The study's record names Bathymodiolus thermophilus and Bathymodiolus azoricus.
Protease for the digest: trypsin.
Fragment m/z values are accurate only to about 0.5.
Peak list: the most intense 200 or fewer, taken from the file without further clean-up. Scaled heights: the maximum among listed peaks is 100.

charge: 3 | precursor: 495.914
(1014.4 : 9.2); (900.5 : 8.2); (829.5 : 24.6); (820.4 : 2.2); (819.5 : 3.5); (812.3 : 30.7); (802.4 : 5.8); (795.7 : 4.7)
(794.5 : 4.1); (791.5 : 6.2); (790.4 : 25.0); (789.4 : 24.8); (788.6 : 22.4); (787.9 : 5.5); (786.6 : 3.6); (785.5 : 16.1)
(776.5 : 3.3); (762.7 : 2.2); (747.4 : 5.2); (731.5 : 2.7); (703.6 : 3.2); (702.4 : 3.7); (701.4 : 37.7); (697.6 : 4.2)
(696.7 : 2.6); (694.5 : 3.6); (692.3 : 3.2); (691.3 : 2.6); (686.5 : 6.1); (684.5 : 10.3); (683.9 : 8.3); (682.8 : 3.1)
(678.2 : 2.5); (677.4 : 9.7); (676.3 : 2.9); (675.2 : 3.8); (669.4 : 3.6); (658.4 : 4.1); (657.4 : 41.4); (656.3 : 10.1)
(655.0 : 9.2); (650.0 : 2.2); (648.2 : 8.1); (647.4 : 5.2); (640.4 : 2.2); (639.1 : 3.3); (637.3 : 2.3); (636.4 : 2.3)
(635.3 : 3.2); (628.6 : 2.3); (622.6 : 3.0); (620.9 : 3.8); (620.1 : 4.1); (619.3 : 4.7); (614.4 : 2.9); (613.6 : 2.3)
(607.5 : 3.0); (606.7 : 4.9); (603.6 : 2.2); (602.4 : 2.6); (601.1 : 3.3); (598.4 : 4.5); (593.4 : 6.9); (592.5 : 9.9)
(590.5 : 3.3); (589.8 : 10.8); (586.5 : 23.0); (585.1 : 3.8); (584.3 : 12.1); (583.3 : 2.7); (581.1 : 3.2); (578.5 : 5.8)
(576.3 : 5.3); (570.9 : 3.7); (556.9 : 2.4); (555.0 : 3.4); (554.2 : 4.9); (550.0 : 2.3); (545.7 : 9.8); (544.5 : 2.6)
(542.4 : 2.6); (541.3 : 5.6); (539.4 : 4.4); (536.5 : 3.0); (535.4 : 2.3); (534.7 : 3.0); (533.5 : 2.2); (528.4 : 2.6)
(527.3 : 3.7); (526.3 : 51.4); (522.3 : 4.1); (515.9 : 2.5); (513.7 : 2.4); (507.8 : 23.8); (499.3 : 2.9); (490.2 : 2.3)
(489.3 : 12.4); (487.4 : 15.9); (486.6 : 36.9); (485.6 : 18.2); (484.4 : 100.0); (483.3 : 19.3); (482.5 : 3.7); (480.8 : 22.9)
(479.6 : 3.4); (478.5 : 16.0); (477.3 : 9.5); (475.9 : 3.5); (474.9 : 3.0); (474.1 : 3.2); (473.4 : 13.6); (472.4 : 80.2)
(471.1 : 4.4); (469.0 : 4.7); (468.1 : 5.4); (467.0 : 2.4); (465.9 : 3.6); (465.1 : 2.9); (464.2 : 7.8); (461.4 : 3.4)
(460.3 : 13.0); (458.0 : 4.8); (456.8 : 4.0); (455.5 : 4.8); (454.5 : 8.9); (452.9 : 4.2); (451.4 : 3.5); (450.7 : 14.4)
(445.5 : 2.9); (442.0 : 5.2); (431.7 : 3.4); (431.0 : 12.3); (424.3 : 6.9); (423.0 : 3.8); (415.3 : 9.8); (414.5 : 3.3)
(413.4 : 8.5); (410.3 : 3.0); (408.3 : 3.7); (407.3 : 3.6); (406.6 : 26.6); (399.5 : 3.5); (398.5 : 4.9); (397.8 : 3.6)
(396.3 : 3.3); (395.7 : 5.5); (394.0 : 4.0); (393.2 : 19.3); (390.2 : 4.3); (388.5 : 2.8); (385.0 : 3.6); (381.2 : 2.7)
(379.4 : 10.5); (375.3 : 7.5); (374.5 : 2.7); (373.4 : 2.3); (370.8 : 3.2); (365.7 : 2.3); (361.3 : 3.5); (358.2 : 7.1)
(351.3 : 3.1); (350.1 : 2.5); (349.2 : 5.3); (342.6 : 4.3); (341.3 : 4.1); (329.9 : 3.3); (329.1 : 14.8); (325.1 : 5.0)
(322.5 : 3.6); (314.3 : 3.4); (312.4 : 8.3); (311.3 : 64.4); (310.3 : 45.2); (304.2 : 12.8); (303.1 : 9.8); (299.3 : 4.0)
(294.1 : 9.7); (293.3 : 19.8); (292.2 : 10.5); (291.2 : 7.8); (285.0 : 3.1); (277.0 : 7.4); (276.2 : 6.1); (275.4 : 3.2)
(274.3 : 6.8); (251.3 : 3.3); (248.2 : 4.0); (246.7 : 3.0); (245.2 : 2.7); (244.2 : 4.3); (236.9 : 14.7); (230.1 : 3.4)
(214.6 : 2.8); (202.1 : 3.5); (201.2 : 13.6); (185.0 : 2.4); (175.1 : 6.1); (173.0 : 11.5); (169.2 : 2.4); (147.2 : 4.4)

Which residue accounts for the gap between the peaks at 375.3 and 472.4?
Delta = 97.1; match: proline (P) (residue mass 97.1).

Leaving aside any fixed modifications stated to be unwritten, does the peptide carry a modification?
None to report.

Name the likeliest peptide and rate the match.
{"HIQFMQDNPTVR": 0.99}

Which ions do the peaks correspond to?
y4^2+ = 236.9, b2 = 251.3, y3 = 375.3, b3 = 379.4, b6^2+ = 393.2, y7^2+ = 415.3, y4 = 472.4, y4 iso1 = 473.4, y8^2+ = 480.8, b8^2+ = 507.8, b4 = 526.3, b4 iso1 = 527.3, y5 = 586.5, b11^2+ = 656.3, b5 = 657.4, b5 iso1 = 658.4, y6 = 701.4, y6 iso1 = 702.4, b6 = 785.5, b6 iso1 = 786.6, y7 = 829.5, b7 = 900.5, b8 = 1014.4

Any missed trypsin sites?
It has none.

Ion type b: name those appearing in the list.
b2, b3, b4, b5, b6, b7, b8 and b11.

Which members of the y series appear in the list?
y3, y4, y5, y6, y7 and y8.

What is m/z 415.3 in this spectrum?
The m/z 415.3 peak is y7^2+, meaning the last 7 residues (QDNPTVR), charge 2+.